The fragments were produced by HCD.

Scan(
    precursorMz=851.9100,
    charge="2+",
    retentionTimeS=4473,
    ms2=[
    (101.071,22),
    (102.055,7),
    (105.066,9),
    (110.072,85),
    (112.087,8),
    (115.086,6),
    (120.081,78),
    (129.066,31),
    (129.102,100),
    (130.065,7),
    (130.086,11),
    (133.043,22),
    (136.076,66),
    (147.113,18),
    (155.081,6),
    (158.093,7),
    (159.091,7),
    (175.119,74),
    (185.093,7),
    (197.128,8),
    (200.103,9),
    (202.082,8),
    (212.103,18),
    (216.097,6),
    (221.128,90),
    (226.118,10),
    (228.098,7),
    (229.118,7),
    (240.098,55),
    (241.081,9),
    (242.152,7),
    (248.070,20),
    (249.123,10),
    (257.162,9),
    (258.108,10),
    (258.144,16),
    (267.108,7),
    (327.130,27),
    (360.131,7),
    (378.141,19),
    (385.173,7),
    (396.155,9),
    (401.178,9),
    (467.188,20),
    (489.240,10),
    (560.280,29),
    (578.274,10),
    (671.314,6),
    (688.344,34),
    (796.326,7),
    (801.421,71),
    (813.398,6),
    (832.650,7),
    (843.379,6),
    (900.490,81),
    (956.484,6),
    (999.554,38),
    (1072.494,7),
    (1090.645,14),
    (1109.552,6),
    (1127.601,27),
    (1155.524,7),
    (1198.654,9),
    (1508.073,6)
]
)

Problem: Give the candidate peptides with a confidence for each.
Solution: {"EQSC(+57.02)AQVVLQAANER": 0.99}

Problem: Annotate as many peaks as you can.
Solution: y1 at 175.119 | y4 at 489.240 | y5 at 560.280 | y6 at 688.344 | y7 at 801.421 | y8 at 900.490 | y9 at 999.554 | y11 at 1198.654 | b2 at 258.108 | y1-17 at 158.093 | y3-17 at 401.178 | y6-17 at 671.314 | b2-18 at 240.098 | b2-17 at 241.081 | b3-18 at 327.130 | a1 at 102.055 | internal C(+57.02)AQ at 360.131 | imm Q at 101.071 | imm R-17 at 112.087 | imm C(cam) at 133.043

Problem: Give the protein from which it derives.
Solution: Fascin (FSCN1, Q16658), residues 257 to 271.

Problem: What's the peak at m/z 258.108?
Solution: The ion observed at m/z 258.108 is b2. It represents the first 2 residues (EQ), charge 1+.

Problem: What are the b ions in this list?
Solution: b2.

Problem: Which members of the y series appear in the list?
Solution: y1, y4, y5, y6, y7, y8, y9 and y11.